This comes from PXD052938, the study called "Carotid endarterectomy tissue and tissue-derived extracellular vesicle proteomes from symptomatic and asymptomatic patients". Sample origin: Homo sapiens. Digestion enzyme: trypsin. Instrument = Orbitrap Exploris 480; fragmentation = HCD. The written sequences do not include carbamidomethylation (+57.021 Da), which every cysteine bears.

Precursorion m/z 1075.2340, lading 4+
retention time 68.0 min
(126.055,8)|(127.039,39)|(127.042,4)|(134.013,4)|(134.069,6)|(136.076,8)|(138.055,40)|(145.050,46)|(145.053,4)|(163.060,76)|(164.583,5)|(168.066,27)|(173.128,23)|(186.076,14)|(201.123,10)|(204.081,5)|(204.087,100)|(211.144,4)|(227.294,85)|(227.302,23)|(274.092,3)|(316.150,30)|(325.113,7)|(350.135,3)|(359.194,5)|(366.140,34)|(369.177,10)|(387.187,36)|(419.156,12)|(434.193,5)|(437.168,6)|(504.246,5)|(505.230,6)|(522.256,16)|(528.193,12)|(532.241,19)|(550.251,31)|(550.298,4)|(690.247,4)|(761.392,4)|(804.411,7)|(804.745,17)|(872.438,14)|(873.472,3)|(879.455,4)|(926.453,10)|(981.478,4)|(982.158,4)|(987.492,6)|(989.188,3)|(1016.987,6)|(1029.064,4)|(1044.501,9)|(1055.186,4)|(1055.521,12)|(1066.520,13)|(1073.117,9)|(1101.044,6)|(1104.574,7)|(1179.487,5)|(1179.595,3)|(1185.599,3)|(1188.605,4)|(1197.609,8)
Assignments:
y4 550.298
y7 879.455
y19++ 1104.574
b2 201.123
b3 316.150
b4 387.187
b5 550.251
b8 873.472
b4-H2O 369.177
b5-H2O 532.241
a2 173.128
a4 359.194
a5 522.256
HexNAc fragment oxonium 138.055
HexNAc-2H2O oxonium 168.066
HexNAc-H2O oxonium 186.076
HexNAc oxonium 204.087
HexHexNAc oxonium 366.140
Hex2HexNAc oxonium 528.193
Y1+++ 987.492
Y2+++ 1055.186
int. PI 211.144
int. DAY 350.135
int. EVQF 504.246
imm(Y) 136.076
Y2+++ isotope 1055.521
Top hit: SLDAYPILNQAQALEN(+1540.53)HTEVQFQK
Match probability: 90%
PTMs: an N-glycan of composition HexNAc2Hex7 on N16
Formula: C180H285N35O85
Calculated monoisotopic mass: 4296.9055 Da
Mass error: +0.3 ppm
Backbone bonds with an ion: 7 of 23
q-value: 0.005
Stretches of unproven order: S1-L2, P6-L8, N9-H17, T18-V20, Q21-K24